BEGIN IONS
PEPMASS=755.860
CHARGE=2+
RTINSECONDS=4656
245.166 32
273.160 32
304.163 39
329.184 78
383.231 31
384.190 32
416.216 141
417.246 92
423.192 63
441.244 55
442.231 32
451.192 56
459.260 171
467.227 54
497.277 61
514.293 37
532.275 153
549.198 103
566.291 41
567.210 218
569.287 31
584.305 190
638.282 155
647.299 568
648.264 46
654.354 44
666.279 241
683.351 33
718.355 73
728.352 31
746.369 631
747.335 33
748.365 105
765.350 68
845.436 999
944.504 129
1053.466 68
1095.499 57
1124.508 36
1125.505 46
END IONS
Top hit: SQLSC(triox)VVVDDIER, 90%
Modified residues: trioxidation on C5
Chemical formula: C60H103N17O26S
Calculated monoisotopic mass: 1509.6981 Da
Fragment annotation: y2 (304.163) | b3 (329.184) | b4 (416.216) | y3 (417.246) | y4 (532.275) | b5-H2O (549.198) | b5 (567.210) | a6 (638.282) | y5 (647.299) | b6-H2O (648.264) | b6 (666.279) | y6-H2O (728.352) | y6 (746.369) | p-NH3 2+ (747.335) | b7 (765.350) | y7 (845.436) | y8 (944.504) | y9 (1095.499)

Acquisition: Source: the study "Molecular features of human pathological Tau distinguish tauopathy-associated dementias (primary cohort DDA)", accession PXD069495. Source species: Homo sapiens. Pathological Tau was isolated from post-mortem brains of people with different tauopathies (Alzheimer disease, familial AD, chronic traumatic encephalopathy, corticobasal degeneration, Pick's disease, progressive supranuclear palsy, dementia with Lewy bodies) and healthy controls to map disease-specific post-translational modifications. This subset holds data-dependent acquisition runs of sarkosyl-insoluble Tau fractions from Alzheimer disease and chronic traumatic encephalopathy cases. Experimental condition: material: cerebral cortex; clinical group: chronic traumatic encephalopathy; extract: sarkosyl-insoluble fraction. The sample was digested using trypsin. Data acquired on timsTOF Pro.